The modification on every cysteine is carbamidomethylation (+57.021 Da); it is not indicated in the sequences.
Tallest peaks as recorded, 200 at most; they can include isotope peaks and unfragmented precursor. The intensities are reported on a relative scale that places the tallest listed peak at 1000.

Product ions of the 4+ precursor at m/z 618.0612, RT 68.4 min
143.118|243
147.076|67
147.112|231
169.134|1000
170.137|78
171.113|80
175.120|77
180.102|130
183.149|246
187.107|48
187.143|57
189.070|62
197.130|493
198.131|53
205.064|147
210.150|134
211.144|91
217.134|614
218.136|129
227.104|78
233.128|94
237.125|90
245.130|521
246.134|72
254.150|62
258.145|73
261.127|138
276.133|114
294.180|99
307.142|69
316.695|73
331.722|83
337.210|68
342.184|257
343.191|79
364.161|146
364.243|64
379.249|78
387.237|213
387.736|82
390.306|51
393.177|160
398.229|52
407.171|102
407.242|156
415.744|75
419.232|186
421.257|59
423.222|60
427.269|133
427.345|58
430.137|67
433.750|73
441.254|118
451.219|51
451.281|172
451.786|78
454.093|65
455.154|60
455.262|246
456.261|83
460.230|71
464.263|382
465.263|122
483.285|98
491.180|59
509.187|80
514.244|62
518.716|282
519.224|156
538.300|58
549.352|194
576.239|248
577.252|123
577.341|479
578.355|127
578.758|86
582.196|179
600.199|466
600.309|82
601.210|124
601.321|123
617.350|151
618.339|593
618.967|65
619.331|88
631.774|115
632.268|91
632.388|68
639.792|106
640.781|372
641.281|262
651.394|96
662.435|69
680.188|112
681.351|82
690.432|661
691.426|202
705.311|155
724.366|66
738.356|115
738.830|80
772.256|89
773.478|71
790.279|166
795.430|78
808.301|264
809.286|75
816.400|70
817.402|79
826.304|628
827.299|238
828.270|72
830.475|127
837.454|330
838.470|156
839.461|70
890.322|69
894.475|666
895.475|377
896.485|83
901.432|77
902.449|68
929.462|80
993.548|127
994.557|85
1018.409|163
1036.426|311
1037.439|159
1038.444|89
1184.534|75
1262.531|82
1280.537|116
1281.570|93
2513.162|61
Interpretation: AVVHGILM[+15.9949]GVPVPFPIPEPDGCK with an aluminium ion in place of three protons (+23.958 Da) (unlocalised)
Estimated confidence: strong, 90%
Alternatives: none
From protein: NPC intracellular cholesterol transporter 2 (NPC2, P61916); Protein positions: 72-94; Neutral mass: 2468.216 Da
Annotation: 143.118 = a_2; 147.112 = y_1; 171.113 = b_2; 183.149 = int(PI-28); 205.064 = int(M[+15.9949]G); 211.144 = int(PI); 233.128 = int(LM[+15.9949]-28); 254.150 = int(GVP); 261.127 = int(LM[+15.9949]); 294.180 = int(PVP); 307.142 = y_2; 364.161 = y_3; 407.242 = b_4; 419.232 = b_8^2+; 454.093 = int(PD[+23.9581]GC); 455.262 = int(PFPI); 464.263 = b_5; 465.263 = b_5 M+1; 518.716 = y_9^2+; 538.300 = int(PVPFP); 577.341 = b_6; 582.196 = y_5-18; 600.199 = y_5; 631.774 = y_11-18^2+; 640.781 = y_11^2+; 641.281 = y_11^2+ M+1; 680.188 = int(PEPD[+23.9581]GC); 681.351 = int(PFPIPE); 690.432 = b_7; 738.830 = y_13^2+; 808.301 = y_7-18; 809.286 = y_7-17; 826.304 = y_7; 837.454 = b_8; 894.475 = b_9; 895.475 = b_9 M+1; 896.485 = b_9 M+2; 993.548 = b_10; 994.557 = b_10 M+1; 1018.409 = y_9-18; 1036.426 = y_9; 1262.531 = y_11-18; 1280.537 = y_11

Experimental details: Source organism: Homo sapiens. The study compares the proteome of whole ejaculate with the proteomes of seminal plasma and spermatozoa separated from the same ejaculate. The aim is to judge whether ejaculate can serve as a simple specimen for protein markers of male fertility. Semen came from three healthy normozoospermic fertile donors; each fraction was measured by label-free shotgun proteomics with technical replicate injections. Conditions of this sample: material: seminal plasma; clinical group: healthy normozoospermic fertile. Enzyme: trypsin. Data acquired on Q Exactive HF.